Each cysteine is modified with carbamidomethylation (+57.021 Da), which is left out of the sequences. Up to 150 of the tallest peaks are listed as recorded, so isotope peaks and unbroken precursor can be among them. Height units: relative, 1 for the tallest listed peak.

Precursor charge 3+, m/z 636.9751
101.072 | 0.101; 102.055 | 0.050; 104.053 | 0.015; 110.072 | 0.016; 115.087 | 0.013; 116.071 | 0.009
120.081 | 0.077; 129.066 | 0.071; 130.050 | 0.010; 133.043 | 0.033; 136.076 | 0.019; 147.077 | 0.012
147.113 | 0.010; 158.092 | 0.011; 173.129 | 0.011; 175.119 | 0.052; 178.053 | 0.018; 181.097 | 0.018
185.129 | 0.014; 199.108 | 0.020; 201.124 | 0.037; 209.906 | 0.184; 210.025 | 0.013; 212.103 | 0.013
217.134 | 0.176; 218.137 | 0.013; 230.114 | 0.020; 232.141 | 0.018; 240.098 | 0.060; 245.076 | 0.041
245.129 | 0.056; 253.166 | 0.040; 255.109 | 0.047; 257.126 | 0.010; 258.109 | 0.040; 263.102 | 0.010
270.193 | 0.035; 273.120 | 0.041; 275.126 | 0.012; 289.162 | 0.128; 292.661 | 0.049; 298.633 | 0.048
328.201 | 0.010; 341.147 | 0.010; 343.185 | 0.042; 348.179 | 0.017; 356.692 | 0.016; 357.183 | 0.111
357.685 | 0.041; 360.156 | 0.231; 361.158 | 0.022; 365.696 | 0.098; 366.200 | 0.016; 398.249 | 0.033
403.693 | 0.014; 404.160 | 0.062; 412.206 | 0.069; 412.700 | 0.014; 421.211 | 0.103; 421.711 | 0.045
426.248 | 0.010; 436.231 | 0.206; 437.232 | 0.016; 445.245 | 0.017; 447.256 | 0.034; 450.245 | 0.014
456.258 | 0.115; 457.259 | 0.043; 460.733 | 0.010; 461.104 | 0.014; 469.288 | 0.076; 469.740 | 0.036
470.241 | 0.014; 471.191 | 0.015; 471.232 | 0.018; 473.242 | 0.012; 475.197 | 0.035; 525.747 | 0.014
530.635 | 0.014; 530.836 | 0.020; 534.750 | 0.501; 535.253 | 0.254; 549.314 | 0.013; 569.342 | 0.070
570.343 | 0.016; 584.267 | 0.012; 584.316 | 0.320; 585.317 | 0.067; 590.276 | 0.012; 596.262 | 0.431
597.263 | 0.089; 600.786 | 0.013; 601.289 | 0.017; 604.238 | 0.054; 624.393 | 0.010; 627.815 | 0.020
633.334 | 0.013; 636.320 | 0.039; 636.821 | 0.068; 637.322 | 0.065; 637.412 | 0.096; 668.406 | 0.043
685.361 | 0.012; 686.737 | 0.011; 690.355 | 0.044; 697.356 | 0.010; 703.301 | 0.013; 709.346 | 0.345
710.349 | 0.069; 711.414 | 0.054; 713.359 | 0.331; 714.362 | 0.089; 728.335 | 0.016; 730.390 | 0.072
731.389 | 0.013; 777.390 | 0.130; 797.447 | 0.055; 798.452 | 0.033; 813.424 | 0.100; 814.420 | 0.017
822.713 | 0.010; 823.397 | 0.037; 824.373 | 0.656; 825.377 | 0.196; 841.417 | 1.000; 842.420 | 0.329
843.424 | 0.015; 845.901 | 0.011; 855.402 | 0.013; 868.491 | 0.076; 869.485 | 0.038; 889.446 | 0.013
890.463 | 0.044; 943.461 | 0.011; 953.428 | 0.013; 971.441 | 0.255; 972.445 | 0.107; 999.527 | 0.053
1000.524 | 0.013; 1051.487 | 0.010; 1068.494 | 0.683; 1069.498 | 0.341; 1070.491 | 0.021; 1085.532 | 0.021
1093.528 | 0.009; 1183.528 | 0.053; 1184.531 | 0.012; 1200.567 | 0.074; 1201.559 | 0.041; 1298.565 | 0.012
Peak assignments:
  841.417 b7
  1068.494 y9
  824.373 y7
  534.750 y9^2
  596.262 y5
  709.346 y6
  1069.498 y9 M+1
  713.359 b6
  842.420 b7 M+1
  584.316 b5
  971.441 y8
  535.253 y9^2 M+1
  360.156 internal-PFD
  436.231 y4
  825.377 y7 M+1
  217.134 internal-PF-28
  289.162 y3
  357.183 b6^2
  972.445 y8 M+1
  421.211 b7^2
  101.072 imm. Q
  813.424 a7
  714.362 b6 M+1
  597.263 y5 M+1
  120.081 imm. F
  469.288 b4
  1200.567 b10
  412.206 b7-18^2
  710.349 y6 M+1
  585.317 b5 M+1
  240.098 internal-EQ-18
  245.129 internal-PF
  1183.528 b10-17
  175.119 y1
  102.055 imm. E
  292.661 b5^2
  298.633 y5^2
  421.711 b7^2 M+1
  245.076 internal-DE
  357.685 b6^2 M+1
  258.109 internal-EQ
  253.166 b2-17
  469.740 b8^2
  270.193 b2
  133.043 imm. C(cam)
  398.249 b3
  361.158 internal-PFD M+1
  1085.532 b9
  230.114 internal-EQ-28
  471.232 internal-RQAD
  232.141 y2
  348.179 b6-18^2
  601.289 b10^2 M+1
  814.420 a7 M+1
  437.232 y4 M+1
  728.335 b12-18^2
  843.424 b7 M+2
  525.747 y9-18^2
  412.700 b7-17^2
  470.241 b8^2 M+1
  218.137 internal-PF-28 M+1
  953.428 y8-18
  600.786 b10^2
  473.242 internal-PFDL
  1184.531 b10-17 M+1
  685.361 a6
  158.092 y1-17
  263.102 internal-FD
  460.733 b8-18^2
What it could be: {"LRQADEQPFDLCFGGR": "99%"}
PTMs: only the fixed ones | Molecular formula: C82H125N25O26S | Monoisotopic mass: 1907.8948 Da | Precursor mass error: +4.5 ppm | Explained intensity: 77% | Backbone bonds with an ion: 14 of 15 | Protein match: Peroxisome proliferator-activated receptor gamma coactivator-related protein 1 (PPRC1, Q5VV67) | Protein positions: 1604-1619 | Organism: Homo sapiens | Observed mass: 1907.903 Da | Order not shown by the fragments: L1-R2

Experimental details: The sample was taken from Homo sapiens. Sample details: strain: U2OS; material: cells; method: Q Exactive HF; fraction: F4. Peptides were produced with trypsin as the protease. Frag. method: HCD.